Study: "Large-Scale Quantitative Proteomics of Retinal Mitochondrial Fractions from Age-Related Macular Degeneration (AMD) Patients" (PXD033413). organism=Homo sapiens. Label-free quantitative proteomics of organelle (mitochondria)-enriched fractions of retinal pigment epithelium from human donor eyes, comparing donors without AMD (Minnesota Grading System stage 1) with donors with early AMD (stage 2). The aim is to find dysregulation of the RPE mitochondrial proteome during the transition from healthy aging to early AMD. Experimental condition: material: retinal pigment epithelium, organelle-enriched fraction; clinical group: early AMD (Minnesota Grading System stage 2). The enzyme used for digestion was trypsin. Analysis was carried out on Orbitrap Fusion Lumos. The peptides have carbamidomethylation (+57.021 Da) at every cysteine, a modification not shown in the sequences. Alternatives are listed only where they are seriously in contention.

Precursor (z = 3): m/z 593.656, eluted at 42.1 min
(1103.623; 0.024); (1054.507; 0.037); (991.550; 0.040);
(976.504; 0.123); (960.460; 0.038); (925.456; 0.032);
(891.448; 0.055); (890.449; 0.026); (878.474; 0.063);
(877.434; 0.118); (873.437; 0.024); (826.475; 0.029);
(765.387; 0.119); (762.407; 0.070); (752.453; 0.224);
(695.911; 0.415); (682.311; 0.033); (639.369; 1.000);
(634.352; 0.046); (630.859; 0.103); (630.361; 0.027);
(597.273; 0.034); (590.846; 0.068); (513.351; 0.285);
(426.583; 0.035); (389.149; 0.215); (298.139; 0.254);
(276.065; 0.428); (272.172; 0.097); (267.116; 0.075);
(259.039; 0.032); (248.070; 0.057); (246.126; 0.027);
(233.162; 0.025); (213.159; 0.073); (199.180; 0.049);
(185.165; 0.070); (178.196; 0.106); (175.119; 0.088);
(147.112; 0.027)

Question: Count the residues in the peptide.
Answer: 15 residues.

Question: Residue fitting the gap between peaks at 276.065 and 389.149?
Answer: The difference is 113.084, which corresponds to leucine or isoleucine (L/I), residue mass 113.084.

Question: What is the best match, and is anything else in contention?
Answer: {"DCILPPTRPTDKPLR": 0.99}

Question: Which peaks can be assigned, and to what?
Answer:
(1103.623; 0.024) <?>; (1054.507; 0.037) <?>; (991.550; 0.040) <?>;
(976.504; 0.123) <?>; (960.460; 0.038) <?>; (925.456; 0.032) <?>;
(891.448; 0.055) <?>; (890.449; 0.026) <?>; (878.474; 0.063) <?>;
(877.434; 0.118) <?>; (873.437; 0.024) <?>; (826.475; 0.029) <y7>;
(765.387; 0.119) <?>; (762.407; 0.070) <?>; (752.453; 0.224) <y13 2+>;
(695.911; 0.415) <y12 2+>; (682.311; 0.033) <?>; (639.369; 1.000) <y11 2+>;
(634.352; 0.046) <?>; (630.859; 0.103) <y11-NH3 2+>; (630.361; 0.027) <y11-H2O 2+>;
(597.273; 0.034) <?>; (590.846; 0.068) <y10 2+>; (513.351; 0.285) <y4>;
(426.583; 0.035) <?>; (389.149; 0.215) <b3>; (298.139; 0.254) <?>;
(276.065; 0.428) <b2>; (272.172; 0.097) <?>; (267.116; 0.075) <?>;
(259.039; 0.032) <?>; (248.070; 0.057) <a2>; (246.126; 0.027) <?>;
(233.162; 0.025) <?>; (213.159; 0.073) <?>; (199.180; 0.049) <?>;
(185.165; 0.070) <?>; (178.196; 0.106) <?>; (175.119; 0.088) <y1>;
(147.112; 0.027) <?>

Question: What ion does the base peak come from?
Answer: The ion y11 2+ gives the peak at m/z 639.369; it corresponds to the last 11 residues (PPTRPTDKPLR), charge 2+.

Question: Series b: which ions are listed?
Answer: b2 and b3.